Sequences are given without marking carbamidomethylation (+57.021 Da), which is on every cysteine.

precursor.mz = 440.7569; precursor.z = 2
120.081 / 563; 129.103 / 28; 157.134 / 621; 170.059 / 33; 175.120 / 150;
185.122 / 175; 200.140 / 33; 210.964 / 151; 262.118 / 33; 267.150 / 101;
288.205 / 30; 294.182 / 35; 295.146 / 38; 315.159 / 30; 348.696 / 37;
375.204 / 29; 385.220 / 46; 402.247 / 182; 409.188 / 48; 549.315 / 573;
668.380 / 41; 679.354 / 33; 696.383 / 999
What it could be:
  ALFFNLR, 0.99
PTMs: none
Elemental formula: C43H65N11O9
Error: +2.9 ppm
Explained intensity: 87%
Stretches of unproven order: A1-L2
Ions assigned:
* 696.383 = y5
* 157.134 = a2
* 549.315 = y4
* 120.081 = immonium F
* 402.247 = y3
* 175.120 = y1
* 267.150 = internal FF-CO
* 409.188 = internal FFN
* 385.220 = y3-NH3
* 295.146 = internal FF
* 348.696 = y5²⁺
* 679.354 = y5-NH3
* 262.118 = internal FN
* 288.205 = y2
* 375.204 = internal FNL

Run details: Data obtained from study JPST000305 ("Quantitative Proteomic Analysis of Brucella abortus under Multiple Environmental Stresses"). Sample from Brucella abortus. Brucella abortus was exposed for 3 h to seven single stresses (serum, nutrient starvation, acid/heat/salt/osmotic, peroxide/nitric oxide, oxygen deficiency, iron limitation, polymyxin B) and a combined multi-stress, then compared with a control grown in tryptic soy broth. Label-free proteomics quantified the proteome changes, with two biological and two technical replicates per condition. The sample: strain: 104-M; material: cells. Peptides were generated by digestion with trypsin. Data acquired on Q Exactive.